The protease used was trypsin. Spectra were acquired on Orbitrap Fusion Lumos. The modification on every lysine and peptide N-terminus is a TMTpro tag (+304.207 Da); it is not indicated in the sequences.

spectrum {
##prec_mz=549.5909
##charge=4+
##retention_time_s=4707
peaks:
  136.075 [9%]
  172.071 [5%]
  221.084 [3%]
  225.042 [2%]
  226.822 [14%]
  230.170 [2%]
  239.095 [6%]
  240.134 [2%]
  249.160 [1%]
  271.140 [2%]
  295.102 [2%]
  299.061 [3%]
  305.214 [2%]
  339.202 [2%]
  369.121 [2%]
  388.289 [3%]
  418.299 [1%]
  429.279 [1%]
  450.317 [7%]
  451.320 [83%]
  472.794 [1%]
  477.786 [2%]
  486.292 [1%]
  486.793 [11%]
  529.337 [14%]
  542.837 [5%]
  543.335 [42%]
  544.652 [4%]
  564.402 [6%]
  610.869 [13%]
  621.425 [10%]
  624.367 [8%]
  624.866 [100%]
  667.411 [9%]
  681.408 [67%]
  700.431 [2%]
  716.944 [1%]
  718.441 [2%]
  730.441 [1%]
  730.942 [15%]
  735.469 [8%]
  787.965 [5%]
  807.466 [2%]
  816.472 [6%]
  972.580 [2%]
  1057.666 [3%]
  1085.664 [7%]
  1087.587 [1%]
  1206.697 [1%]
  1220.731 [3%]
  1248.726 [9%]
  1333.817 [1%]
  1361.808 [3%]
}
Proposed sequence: ERVPVSIYLVNGIK, confident
Formula: C89[13C]14H173N21[15N]4O26
Theoretical neutral mass: 2194.3335 Da
Mass error: +0.5 ppm
Explained intensity: 78%
Bonds covered: 8 of 13
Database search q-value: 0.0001
Observed mass: 2194.334 Da
Order taken from the database: E1-S6
Fragment ions:
624.866 → b8++
451.320 → y1
681.408 → b9++
543.335 → b7++
730.942 → b10++
486.793 → b6++
621.425 → y3
1248.726 → b8
136.075 → imm(Y)
735.469 → y4
1085.664 → b7
816.472 → b12++
564.402 → y2
787.965 → b11++
172.071 → int. NG
1361.808 → b9
1220.731 → a8
1057.666 → a7
972.580 → b6
718.441 → y4-NH3
305.214 → whole tag
271.140 → int. VNG
477.786 → b6-H2O++
807.466 → b12-H2O++
1333.817 → a9